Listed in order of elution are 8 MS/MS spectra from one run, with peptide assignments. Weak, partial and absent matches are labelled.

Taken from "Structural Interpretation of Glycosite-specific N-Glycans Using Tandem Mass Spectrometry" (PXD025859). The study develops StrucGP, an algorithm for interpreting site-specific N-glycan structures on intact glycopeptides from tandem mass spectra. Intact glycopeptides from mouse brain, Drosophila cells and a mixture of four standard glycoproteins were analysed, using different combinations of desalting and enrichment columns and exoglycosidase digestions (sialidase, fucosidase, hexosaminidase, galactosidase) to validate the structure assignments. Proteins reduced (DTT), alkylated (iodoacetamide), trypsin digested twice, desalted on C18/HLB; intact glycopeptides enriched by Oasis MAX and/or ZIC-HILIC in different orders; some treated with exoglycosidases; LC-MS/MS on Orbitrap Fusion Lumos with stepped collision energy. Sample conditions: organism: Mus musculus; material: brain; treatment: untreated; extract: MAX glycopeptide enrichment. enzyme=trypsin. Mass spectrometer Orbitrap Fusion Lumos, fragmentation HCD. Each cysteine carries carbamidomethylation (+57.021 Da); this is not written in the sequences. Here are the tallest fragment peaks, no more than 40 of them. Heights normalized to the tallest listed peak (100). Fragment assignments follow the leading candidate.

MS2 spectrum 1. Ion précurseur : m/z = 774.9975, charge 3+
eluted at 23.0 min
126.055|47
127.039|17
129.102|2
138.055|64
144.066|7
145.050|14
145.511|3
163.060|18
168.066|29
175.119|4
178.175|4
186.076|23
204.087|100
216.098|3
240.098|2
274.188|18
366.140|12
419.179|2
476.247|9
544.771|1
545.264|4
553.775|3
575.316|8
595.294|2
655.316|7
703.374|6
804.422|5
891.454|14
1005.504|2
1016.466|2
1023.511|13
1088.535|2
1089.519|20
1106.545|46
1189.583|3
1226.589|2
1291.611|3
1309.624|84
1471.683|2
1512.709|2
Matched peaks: 175.119 -> y1 +R, 274.188 -> y2 +V, 476.247 -> y4 +SD, 575.316 -> y5 +V, 703.374 -> y6 +Q, 804.422 -> y7 +T, 891.454 -> y8 +S, 1005.504 -> y9 +N, 216.098 -> b2 +TN, 138.055 -> ox HexNAc fragment, 144.066 -> ox HexNAc fragment, 168.066 -> ox HexNAc-2H2O, 186.076 -> ox HexNAc-H2O, 204.087 -> ox HexNAc, 366.140 -> ox HexHexNAc, 553.775 -> Y0++, 655.316 -> Y1++, 1106.545 -> Y0, 1309.624 -> Y1, 1512.709 -> Y2
Interpretation: TN(+1216.42)STQVSDVR
ID confidence: strong, 90%
PTMs: an N-glycan of composition HexNAc2Hex5 on N2 | Cleavages seen: 8 of 9

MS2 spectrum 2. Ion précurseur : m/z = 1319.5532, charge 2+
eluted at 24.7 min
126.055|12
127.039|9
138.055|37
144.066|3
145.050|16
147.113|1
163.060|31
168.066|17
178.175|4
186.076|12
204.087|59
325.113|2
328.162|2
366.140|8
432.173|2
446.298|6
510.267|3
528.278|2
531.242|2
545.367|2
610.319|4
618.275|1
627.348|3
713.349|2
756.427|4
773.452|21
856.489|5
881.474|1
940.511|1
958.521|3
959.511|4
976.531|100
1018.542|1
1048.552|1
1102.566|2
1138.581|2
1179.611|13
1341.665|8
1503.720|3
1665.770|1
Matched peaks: 147.113 -> y1 +K, 446.298 -> y4 +SLV, 545.367 -> y5 +V, 328.162 -> b3 +NNV, 528.278 -> b5 +SL, 627.348 -> b6 +V, 510.267 -> b5-H2O, 610.319 -> b6-NH3, 138.055 -> ox HexNAc fragment, 144.066 -> ox HexNAc fragment, 168.066 -> ox HexNAc-2H2O, 186.076 -> ox HexNAc-H2O, 204.087 -> ox HexNAc, 366.140 -> ox HexHexNAc, 773.452 -> Y0, 976.531 -> Y1, 1179.611 -> Y2, 1341.665 -> Y3, 1503.720 -> Y4, 1665.770 -> Y5
Interpretation: NN(+1864.63)VSLVK
ID confidence: strong, 90%
PTMs: an N-glycan of composition HexNAc2Hex9 on N2 | Cleavages seen: 4 of 6

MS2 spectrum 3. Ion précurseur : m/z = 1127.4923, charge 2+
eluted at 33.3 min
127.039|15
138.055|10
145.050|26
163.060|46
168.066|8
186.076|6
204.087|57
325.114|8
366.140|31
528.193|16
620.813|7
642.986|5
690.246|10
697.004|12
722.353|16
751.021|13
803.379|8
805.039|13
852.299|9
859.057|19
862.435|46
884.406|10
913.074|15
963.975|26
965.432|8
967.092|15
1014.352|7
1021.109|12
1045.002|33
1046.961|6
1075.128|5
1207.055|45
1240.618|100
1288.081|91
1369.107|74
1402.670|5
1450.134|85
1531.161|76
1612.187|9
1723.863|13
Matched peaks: nothing assigned
Interpretation: unidentified

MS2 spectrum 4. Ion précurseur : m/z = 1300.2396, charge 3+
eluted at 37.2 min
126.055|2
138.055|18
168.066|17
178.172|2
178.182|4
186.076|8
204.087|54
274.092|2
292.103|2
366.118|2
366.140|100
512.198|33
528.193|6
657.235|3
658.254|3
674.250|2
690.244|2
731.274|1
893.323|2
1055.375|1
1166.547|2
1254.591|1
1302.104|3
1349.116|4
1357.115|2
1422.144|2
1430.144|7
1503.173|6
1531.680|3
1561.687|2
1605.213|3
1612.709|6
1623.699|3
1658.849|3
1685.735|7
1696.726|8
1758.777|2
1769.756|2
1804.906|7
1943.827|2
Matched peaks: nothing assigned
Interpretation: no peptide assigned

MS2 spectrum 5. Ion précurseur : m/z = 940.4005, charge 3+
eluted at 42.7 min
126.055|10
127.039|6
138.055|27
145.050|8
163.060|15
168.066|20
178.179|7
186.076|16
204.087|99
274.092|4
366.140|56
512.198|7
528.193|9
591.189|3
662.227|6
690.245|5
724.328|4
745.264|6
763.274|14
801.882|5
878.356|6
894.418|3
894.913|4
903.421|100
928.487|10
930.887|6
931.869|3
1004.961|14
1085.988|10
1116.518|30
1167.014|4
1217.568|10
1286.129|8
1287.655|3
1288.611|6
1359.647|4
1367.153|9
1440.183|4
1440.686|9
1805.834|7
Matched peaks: nothing assigned
Interpretation: unknown

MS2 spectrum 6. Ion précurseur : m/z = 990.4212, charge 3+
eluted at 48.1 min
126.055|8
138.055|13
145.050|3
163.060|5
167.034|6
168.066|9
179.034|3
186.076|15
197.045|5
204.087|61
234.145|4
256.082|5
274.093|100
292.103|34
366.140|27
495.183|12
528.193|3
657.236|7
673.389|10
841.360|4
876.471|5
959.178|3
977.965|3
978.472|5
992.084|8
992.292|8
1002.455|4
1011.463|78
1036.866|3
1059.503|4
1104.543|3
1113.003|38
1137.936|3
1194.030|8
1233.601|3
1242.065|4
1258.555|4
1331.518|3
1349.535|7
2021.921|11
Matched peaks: nothing assigned
Interpretation: unassigned

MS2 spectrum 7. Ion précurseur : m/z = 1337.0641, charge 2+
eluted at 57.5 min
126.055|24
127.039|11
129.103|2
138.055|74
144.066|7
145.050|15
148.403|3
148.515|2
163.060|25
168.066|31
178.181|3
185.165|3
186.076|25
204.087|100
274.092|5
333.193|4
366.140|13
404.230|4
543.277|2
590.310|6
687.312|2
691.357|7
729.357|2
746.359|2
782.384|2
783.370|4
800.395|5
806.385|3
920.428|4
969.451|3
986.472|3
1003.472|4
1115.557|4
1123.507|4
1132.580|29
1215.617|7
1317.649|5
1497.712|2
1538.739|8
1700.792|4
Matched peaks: 333.193 -> y2 +WK, 404.230 -> y3 +A, 590.310 -> y4 +W, 691.357 -> y5 +T, 806.385 -> y6 +D, 920.428 -> y7 +N, 543.277 -> b5, 729.357 -> b6 +W, 800.395 -> b7 +A, 986.472 -> b8 +W, 129.103 -> y1-H2O, 782.384 -> b7-H2O, 783.370 -> b7-NH3, 969.451 -> b8-NH3, 185.165 -> a2, 138.055 -> ox HexNAc fragment, 144.066 -> ox HexNAc fragment, 168.066 -> ox HexNAc-2H2O, 186.076 -> ox HexNAc-H2O, 204.087 -> ox HexNAc, 366.140 -> ox HexHexNAc, 1132.580 -> Y0, 1538.739 -> Y2, 1700.792 -> Y3
Interpretation: VIN(+1540.53)DTWAWK
ID confidence: strong, 90%
PTMs: an N-glycan of composition HexNAc2Hex7 on N3 | Cleavages seen: 7 of 8

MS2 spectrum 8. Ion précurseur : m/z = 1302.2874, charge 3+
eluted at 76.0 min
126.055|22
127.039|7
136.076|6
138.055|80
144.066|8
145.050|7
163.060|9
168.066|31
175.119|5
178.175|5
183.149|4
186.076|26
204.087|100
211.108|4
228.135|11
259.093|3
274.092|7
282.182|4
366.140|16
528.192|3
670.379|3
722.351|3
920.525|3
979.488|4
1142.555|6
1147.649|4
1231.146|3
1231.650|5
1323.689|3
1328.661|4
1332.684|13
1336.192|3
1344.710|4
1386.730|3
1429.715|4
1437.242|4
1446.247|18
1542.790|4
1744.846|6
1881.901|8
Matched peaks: nothing assigned
Interpretation: none found